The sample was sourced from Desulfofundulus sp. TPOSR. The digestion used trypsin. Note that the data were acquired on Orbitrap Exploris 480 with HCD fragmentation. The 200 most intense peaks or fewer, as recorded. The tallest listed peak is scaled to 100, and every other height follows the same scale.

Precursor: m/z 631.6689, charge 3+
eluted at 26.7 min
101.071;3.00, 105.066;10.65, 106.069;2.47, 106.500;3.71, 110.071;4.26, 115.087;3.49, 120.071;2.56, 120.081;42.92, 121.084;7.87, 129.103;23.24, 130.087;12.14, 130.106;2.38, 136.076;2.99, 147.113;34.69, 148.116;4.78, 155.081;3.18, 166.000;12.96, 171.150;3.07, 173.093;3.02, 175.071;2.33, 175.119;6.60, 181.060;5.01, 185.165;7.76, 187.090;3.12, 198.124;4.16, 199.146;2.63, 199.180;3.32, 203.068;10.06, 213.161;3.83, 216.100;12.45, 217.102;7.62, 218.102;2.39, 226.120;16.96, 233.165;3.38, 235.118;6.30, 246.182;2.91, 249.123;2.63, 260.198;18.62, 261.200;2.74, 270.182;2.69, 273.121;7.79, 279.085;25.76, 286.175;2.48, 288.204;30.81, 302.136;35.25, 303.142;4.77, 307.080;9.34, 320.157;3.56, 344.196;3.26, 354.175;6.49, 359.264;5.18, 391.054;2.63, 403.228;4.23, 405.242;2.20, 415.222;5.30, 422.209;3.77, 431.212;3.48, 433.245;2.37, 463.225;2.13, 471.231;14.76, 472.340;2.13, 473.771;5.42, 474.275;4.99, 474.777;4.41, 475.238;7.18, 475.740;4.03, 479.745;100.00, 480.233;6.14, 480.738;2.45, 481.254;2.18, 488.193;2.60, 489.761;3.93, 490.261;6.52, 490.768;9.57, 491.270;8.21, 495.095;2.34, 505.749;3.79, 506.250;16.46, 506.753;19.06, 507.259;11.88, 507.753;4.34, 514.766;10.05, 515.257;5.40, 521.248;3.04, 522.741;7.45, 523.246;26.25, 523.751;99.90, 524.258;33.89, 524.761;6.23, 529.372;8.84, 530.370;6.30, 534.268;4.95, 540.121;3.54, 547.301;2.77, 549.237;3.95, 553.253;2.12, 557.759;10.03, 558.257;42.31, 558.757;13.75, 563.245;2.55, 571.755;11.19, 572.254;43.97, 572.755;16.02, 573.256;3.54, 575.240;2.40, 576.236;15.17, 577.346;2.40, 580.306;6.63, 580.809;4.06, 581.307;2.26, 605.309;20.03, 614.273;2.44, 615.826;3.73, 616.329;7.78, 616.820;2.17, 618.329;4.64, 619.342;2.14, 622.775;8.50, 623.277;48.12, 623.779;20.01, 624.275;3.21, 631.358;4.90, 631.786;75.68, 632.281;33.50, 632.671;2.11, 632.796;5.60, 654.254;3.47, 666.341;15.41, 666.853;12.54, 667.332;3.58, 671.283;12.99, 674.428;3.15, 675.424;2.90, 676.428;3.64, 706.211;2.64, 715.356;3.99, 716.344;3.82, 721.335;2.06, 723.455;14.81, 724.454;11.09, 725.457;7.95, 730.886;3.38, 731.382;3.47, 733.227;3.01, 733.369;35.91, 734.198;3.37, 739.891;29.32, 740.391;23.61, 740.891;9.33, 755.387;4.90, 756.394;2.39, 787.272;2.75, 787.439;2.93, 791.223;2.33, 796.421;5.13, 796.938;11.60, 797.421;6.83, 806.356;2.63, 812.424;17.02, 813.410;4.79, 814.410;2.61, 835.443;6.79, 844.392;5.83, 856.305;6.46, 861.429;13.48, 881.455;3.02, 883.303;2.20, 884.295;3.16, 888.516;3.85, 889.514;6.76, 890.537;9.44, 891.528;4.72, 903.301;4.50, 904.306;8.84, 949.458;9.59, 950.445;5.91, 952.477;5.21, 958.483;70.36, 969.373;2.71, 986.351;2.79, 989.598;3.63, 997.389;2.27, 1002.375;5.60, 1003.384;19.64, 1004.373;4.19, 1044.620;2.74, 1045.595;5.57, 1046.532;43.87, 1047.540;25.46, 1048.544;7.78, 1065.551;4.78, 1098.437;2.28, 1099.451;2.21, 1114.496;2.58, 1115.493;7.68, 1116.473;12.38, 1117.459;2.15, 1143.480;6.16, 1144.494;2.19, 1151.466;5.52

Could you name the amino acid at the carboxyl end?
Arginine (R).

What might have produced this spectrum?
{"SDVIFTALPHGHAMAVAR": "very high"}

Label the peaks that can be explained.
[(110.071, "immonium H"), (120.081, "immonium F"), (121.084, "immonium F iso1"), (175.071, "a2"), (175.119, "y1"), (203.068, "b2"), (302.136, "b3"), (303.142, "b3 iso1"), (415.222, "b4"), (475.238, "y9 2+"), (475.740, "y9 2+ iso1"), (515.257, "y10-NH3 2+"), (547.301, "y5"), (580.306, "y11 2+"), (580.809, "y11 2+ iso1"), (581.307, "y11 2+ iso2"), (615.826, "y12 2+"), (618.329, "y6"), (666.341, "y13 2+"), (730.886, "y14-H2O 2+"), (731.382, "y14-NH3 2+"), (739.891, "y14 2+"), (740.391, "y14 2+ iso1"), (740.891, "y14 2+ iso2"), (755.387, "y7"), (756.394, "y7 iso1"), (796.421, "y15 2+"), (812.424, "y8"), (949.458, "y9"), (1046.532, "y10"), (1047.540, "y10 iso1"), (1048.544, "y10 iso2")]

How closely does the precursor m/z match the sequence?
Theoretical m/z = 631.6648, thus error = +6.4 ppm.